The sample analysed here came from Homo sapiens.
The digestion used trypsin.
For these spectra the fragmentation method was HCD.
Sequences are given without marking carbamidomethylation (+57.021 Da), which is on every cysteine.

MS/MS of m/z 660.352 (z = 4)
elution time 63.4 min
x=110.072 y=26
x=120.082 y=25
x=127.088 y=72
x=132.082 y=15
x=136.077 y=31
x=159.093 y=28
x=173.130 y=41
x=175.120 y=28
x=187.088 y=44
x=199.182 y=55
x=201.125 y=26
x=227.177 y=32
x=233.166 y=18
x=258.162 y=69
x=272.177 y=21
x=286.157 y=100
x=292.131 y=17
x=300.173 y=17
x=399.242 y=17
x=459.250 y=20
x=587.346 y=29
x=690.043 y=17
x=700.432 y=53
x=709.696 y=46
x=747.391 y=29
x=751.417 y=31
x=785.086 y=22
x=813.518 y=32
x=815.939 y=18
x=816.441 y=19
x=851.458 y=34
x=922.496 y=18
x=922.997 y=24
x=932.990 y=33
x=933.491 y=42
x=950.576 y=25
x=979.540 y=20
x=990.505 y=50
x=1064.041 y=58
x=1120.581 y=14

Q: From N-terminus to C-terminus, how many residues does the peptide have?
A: The peptide is 20 residues long.

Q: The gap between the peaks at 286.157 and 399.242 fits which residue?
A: Delta = 113.085; match: leucine or isoleucine (L/I) (residue mass 113.084).

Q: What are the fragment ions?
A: y1 = 175.120, y3 = 459.250, y4 = 587.346, y5 = 700.432, y6 = 813.518, y7 = 950.576, y11^2 = 751.417, y12^2 = 815.939, y13^2 = 851.458, y14^2 = 932.990, y15^2 = 990.505, y16^2 = 1064.041, y16^3 = 709.696, y17^2 = 1120.581, y17^3 = 747.391, y18^3 = 785.086, b2 = 286.157, b3 = 399.242, a2 = 258.162, int(LL-28) = 199.182, int(LL) = 227.177, int(WL-28) = 272.177, int(WL) = 300.173, Imm-H = 110.072, Imm-F = 120.082, Imm-Y = 136.077, Imm-W = 159.093, y12^2 M+1 = 816.441, y14^2 M+1 = 933.491

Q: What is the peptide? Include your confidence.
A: {"VWLLFDYAEHDLWHIIKFHR": 0.99}

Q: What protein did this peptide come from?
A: Cyclin-dependent kinase 8 (CDK8, P49336), residues 93 to 112; it is shared, with other genes numbering 1.

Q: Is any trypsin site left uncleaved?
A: Missed sites: 1, after K17.